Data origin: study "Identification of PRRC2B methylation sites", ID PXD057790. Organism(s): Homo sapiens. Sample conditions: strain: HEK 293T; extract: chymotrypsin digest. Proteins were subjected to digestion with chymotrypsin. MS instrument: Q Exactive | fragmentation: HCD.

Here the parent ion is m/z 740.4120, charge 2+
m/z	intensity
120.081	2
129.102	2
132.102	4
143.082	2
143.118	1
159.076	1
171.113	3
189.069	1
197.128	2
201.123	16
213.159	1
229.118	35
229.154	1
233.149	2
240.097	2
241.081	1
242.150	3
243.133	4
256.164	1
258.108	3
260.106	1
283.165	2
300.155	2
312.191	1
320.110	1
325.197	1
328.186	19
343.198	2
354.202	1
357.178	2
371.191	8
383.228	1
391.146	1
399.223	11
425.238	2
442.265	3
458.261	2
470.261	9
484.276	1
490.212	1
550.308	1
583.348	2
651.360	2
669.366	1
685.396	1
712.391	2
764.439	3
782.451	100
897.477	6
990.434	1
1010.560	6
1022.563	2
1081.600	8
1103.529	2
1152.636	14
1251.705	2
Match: DLVAALDPRAPAGTL (confident, 99%)
Modifications: none | Calculated monoisotopic mass: 1478.8093 Da | Mass error: +0.1 ppm | Intensity explained: 87% | Cleavages seen: 10 of 14 | Protein: F-box/WD repeat-containing protein 1A (BTRC, Q9Y297) | Taxon: Homo sapiens | Precursor neutral mass: 1478.809 Da
Assignments: 132.102: y1, 233.149: y2, 458.261: y5, 685.396: y7, 782.451: y8, 897.477: y9, 1010.560: y10, 1081.600: y11, 1152.636: y12, 1251.705: y13, 229.118: b2, 328.186: b3, 399.223: b4, 470.261: b5, 583.348: b6, 1022.563: b10, 343.198: y4-H2O, 764.439: y8-H2O, 201.123: a2, 442.265: a5, 143.082: internal AA, 143.118: internal VA-CO, 159.076: internal GT, 171.113: internal VA, 213.159: internal LV, 242.150: internal VAA, 256.164: internal AAL, 300.155: internal ALD, 325.197: internal PRA, 371.191: internal AALD, 550.308: internal PRAPAG